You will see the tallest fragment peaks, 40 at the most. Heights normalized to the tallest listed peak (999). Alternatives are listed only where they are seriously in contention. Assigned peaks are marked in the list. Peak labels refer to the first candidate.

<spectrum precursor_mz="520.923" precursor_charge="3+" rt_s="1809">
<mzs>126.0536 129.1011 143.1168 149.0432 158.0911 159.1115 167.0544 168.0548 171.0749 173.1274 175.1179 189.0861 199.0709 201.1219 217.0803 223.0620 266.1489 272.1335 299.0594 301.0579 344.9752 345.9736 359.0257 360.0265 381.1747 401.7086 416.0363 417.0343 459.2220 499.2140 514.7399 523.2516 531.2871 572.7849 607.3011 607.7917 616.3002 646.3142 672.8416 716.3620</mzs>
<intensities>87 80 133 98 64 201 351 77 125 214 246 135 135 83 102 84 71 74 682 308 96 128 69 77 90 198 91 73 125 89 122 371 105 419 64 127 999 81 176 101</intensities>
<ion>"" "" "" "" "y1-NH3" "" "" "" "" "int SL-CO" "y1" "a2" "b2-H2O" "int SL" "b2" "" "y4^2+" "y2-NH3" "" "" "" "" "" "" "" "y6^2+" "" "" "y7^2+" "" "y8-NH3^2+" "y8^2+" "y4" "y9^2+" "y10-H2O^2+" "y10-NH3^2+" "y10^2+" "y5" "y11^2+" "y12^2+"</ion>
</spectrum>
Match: ESLSVQDRDEINR (confidence 0.99)
Mods: none | Theoretical neutral mass: 1559.7540 Da | Cleavages seen: 10 of 12 | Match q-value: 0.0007 | Protein: DUF5667 domain-containing protein (NITMOv2_1023, A0A0K2G948) | Location: 27-39 | Organism: Nitrospira moscoviensis | Cleavage: one end was not made by the enzyme | Stretches of unproven order: E10-N12

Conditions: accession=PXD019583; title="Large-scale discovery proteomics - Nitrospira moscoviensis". The sample comes from Nitrospira moscoviensis. Sample details: run type: fraction series; strain: M-1; genome: NZ_CP011801.1; material: cells; medium: NOB mineral salts medium with nitrite; setting: membrane bioreactor, steady state; extract: soluble protein fraction, high pH reversed-phase fractionated; fraction: high pH fraction 1. Cleaved with trypsin. Data acquired on Q Exactive.